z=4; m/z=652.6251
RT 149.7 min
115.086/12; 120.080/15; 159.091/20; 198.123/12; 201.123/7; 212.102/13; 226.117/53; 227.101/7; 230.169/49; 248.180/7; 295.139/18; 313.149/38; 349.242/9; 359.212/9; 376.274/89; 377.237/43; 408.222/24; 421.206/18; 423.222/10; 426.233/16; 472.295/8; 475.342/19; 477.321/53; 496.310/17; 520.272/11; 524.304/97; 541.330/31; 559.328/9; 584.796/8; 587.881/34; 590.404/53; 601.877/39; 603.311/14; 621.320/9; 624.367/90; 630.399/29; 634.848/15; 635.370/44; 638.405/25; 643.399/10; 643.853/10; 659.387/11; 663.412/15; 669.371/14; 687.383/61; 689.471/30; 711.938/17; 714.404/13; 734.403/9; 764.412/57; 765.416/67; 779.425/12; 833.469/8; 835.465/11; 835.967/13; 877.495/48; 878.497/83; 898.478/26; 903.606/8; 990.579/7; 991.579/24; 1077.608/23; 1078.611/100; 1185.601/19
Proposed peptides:
* (+229.16)-EISQPNWTPPPEVTLVLTK(+229.16), probability 99%
Elemental formula: C115[13C]8H197N25[15N]2O34
Error: -0.5 ppm
Matched intensity: 35%
Cleavages seen: 12 of 18
Protein: Protein disulfide-isomerase (PDIA4, A0ABI8A4T8)
Position in protein: 316-334
Organism: Felis catus
Neutral mass: 2606.471 Da
Order not shown by the fragments: P5-N6, W7-T8, P10-V13, T14-L15
Fragment annotation:
115.086/12 (none); 120.080/15 (none); 159.091/20 (imm(W)); 198.123/12 (none); 201.123/7 (none); 212.102/13 (none); 226.117/53 (none); 227.101/7 (none); 230.169/49 (tag ion); 248.180/7 (none); 295.139/18 (internal SQP-H2O); 313.149/38 (internal SQP); 349.242/9 (none); 359.212/9 (b1); 376.274/89 (y1); 377.237/43 (none); 408.222/24 (none); 421.206/18 (internal PPPE); 423.222/10 (internal PPEV); 426.233/16 (internal ISQP); 472.295/8 (b2); 475.342/19 (none); 477.321/53 (y2); 496.310/17 (none); 520.272/11 (internal PPPEV); 524.304/97 (none); 541.330/31 (none); 559.328/9 (b3); 584.796/8 (none); 587.881/34 (none); 590.404/53 (y3); 601.877/39 (none); 603.311/14 (none); 621.320/9 (internal PPPEVT); 624.367/90 (none); 630.399/29 (none); 634.848/15 (none); 635.370/44 (none); 638.405/25 (none); 643.399/10 (none); 643.853/10 (none); 659.387/11 (a4); 663.412/15 (y10++); 669.371/14 (b4-H2O); 687.383/61 (b4); 689.471/30 (y4); 711.938/17 (y11++); 714.404/13 (none); 734.403/9 (none); 764.412/57 (none); 765.416/67 (none); 779.425/12 (none); 833.469/8 (none); 835.465/11 (none); 835.967/13 (none); 877.495/48 (none); 878.497/83 (none); 898.478/26 (b6); 903.606/8 (y6); 990.579/7 (none); 991.579/24 (none); 1077.608/23 (none); 1078.611/100 (none); 1185.601/19 (b8)

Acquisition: The specimen is from Felis catus. The sample: material: kidney medulla. Digestion was done with trypsin. The measurements were made on Orbitrap Fusion Lumos.